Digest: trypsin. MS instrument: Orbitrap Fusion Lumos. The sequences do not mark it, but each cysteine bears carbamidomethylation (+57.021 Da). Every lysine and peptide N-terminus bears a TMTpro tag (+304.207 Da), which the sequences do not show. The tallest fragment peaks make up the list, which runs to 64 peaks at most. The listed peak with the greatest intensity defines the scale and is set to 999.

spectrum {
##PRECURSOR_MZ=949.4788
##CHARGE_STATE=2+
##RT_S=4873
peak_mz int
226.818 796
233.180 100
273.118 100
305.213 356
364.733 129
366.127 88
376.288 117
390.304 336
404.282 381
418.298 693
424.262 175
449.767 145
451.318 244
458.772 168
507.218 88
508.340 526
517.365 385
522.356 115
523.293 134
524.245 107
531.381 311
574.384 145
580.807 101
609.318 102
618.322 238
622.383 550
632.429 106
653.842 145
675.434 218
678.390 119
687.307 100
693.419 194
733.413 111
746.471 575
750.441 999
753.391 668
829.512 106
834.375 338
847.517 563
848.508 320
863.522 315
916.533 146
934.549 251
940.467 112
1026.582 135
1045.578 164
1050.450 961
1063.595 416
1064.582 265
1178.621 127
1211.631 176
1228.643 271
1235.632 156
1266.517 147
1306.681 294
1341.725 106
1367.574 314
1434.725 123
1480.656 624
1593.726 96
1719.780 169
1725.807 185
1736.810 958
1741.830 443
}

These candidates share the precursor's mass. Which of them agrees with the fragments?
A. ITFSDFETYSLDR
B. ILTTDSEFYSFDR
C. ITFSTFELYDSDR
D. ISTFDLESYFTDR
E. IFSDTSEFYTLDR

Answer: B, ILTTDSEFYSFDR. Count the b and y ions that match: 2 for A, 12 for B, 2 for C, 2 for D and 2 for E.

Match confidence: 99%
Assignments:
- 524.245: y4
- 687.307: y5
- 834.375: y6
- 1050.450: y8
- 1266.517: y10
- 1367.574: y11
- 1480.656: y12
- 418.298: b1
- 531.381: b2
- 632.429: b3
- 848.508: b5
- 1064.582: b7
- 273.118: y2-NH3
- 507.218: y4-NH3
- 390.304: a1
- 940.467: p-H2O 2+
- 305.213: tag ion